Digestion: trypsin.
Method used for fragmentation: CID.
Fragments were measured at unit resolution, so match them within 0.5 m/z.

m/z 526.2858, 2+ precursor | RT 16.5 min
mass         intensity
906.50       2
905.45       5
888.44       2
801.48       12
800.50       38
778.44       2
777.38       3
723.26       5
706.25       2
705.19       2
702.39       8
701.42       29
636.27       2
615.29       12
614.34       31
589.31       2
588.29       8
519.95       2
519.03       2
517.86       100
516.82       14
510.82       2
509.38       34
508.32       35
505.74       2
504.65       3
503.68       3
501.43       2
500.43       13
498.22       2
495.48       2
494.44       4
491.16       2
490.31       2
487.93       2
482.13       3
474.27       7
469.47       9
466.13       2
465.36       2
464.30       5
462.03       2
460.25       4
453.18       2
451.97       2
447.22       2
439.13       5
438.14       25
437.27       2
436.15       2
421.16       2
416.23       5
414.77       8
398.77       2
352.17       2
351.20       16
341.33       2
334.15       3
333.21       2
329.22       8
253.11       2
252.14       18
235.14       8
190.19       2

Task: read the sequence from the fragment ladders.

Given a precursor m/z of 526.2858 and a charge of 2+, the neutral mass equals 1050.557 Da.

y series, C-terminal residue first, counted from water plus a proton (19.018):
y? 474.27: +455.25 = a stretch of undetermined residues
y? 588.29: +114.02 = N
y? 701.42: +113.13 = L/I
y? 800.50: +99.08 = V
Last y ion to whole peptide (MH+): 251.06 = a gap that could be H + N

In the b series, reading runs from the N-terminus and begins at a proton (1.007):
b2 252.14: +251.13 = a gap that could be H + N
b3 351.20: +99.06 = V
b4 464.30: +113.10 = L/I
b6 706.25: +241.95 = a gap that could be E + L/I, or K/Q + N
b7 777.38: +71.13 = A
b8 905.45: +128.07 = K/Q
From the end of the b ladder to the whole peptide (MH+, less water): 128.10 = K/Q

Joining the ladders at b 706.25 and y 474.27: 127.95 = K/Q

Result: {251.13}VLN(K/Q)A(K/Q)(K/Q), incomplete where a mass is shown. L = Leu or Ile.

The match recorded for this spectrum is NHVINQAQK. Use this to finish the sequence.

The gap of 251.13 is NH, calculated 251.102.
The whole peptide comes to 1050.557 Da, against 1050.557 measured.

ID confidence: 0.99
Ions assigned: 474.27 y4 | 588.29 y5 | 701.42 y6 | 800.50 y7 | 469.47 y8(2+) | 252.14 b2 | 351.20 b3 | 464.30 b4 | 706.25 b6 | 777.38 b7 | 905.45 b8 | 329.22 y3-17 | 235.14 b2-17 | 333.21 b3-18 | 334.15 b3-17 | 352.17 b3 iso1 | 465.36 b4 iso1 | 589.31 y5 iso1 | 702.39 y6 iso1 | 778.44 b7 iso1 | 801.48 y7 iso1 | 906.50 b8 iso1